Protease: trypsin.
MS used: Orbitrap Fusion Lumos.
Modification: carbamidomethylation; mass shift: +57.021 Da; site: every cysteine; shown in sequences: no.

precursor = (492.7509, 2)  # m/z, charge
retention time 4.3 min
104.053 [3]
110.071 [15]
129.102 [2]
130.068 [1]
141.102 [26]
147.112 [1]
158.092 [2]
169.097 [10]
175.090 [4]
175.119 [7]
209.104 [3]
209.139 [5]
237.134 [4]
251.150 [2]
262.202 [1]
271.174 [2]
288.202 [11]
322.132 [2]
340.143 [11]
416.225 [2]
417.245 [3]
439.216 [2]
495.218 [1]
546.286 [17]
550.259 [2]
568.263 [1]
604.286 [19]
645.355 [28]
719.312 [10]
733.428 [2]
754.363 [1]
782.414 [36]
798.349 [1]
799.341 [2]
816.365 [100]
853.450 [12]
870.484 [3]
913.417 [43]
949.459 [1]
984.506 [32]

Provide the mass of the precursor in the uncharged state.
A neutral mass of 983.487 Da follows from (m/z − 1.00728) × 2.

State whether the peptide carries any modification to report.
No modification to report.

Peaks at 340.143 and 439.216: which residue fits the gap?
The observed gap, 99.073, agrees with the residue mass of valine (V), 99.068.

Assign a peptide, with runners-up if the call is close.
MAHVEELR
Certainty: 99%

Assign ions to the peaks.
mz,ion
104.053,M immonium
110.071,H immonium
158.092,y1-NH3
175.090,a2
175.119,y1
271.174,y2-NH3
288.202,y2
322.132,b3-H2O
340.143,b3
417.245,y3
439.216,b4
495.218,int. HVEE
546.286,y4
645.355,y5
782.414,y6
853.450,y7